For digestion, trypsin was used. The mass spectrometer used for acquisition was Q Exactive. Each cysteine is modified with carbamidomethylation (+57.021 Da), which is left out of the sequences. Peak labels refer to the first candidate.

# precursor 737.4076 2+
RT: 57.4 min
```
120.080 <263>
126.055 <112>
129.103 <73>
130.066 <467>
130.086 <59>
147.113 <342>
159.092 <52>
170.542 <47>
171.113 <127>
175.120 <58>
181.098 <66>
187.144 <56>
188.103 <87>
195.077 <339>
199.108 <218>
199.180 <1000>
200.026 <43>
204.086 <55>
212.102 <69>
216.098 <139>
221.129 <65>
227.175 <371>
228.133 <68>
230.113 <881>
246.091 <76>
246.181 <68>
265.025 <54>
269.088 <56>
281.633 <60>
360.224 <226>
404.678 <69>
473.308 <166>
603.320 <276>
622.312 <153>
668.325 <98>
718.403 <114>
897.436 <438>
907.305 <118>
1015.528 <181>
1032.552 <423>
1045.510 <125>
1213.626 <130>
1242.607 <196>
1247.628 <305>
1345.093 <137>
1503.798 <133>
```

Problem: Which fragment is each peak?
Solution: {"y1 +K": 147.113, "y2 +V": 246.181, "y3 +N": 360.224, "y4 +L": 473.308, "y9": 1032.552, "b2 +LI": 227.175, "y1-H2O": 129.103, "y1-NH3": 130.086, "y9-NH3": 1015.528, "a2": 199.180}

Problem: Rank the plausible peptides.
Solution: LINTSNINMLNVK (confidence 0.99)

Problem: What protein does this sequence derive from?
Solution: Uncharacterized protein (PF3D7_0704300, A0A143ZVW7), residues 239 to 251.

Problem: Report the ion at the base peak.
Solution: The peak at m/z 199.180 is a2: the first 2 residues (LI), charge 1+, minus CO.